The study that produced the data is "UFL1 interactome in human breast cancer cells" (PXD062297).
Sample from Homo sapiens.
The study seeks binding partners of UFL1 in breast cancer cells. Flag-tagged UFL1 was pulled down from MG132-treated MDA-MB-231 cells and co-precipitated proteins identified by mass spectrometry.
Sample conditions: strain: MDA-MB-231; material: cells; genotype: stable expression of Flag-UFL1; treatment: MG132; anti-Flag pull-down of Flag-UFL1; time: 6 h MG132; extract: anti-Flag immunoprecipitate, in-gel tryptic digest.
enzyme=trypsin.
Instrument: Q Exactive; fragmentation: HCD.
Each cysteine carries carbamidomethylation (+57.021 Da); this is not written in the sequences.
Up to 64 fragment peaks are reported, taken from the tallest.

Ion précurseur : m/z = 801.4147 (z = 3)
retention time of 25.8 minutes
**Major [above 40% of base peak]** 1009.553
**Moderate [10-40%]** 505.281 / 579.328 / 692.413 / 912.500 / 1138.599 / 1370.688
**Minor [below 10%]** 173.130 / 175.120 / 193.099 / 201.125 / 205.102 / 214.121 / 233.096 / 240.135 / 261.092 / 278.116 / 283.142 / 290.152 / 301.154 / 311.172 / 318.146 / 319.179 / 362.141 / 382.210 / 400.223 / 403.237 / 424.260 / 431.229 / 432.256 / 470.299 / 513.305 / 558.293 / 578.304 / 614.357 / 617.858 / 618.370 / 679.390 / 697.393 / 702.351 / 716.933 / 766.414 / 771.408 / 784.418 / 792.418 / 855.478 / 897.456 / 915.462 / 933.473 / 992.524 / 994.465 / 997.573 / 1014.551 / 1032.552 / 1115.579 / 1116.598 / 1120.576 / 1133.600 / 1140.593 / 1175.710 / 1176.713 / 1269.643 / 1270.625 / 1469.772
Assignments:
* 175.120 = y1 +R
* 319.179 = y3 +GS
* 432.256 = y4 +L
* 579.328 = y5 +F
* 692.413 = y6 +L
* 855.478 = y7 +Y
* 912.500 = y8 +G
* 1009.553 = y9 +P
* 505.281 = y9++
* 1138.599 = y10 +E
* 1269.643 = y11 +M
* 1370.688 = y12 +T
* 1469.772 = y13 +V
* 214.121 = b3 +AAA
* 301.154 = b4 +S
* 400.223 = b5 +V
* 513.305 = b6 +L
* 614.357 = b7 +T
* 933.473 = b10 +TSM
* 1032.552 = b11 +V
* 1133.600 = b12 +T
* 992.524 = y9-NH3
* 1120.576 = y10-H2O
* 283.142 = b4-H2O
* 382.210 = b5-H2O
* 697.393 = b8-H2O
* 784.418 = b9-H2O
* 915.462 = b10-H2O
* 1014.551 = b11-H2O
* 1115.579 = b12-H2O
* 173.130 = internal VT-CO
* 201.125 = internal VT
* 205.102 = internal TM-CO
* 233.096 = internal TM
* 261.092 = internal ME
* 318.146 = internal PGY
* 362.141 = internal TME
* 431.229 = internal PGYL
* 578.304 = internal PGYLF
Proposed sequence: AAASVLTTSMVTMEPGYLFLGSR
Posterior probability: 99%
Monoisotopic mass: 2401.2022 Da; Error: +8.4 ppm; Share of listed intensity explained: 80%; Cleavages seen: 17 of 22; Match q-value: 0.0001; Species: Homo sapiens; Observed mass: 2401.222 Da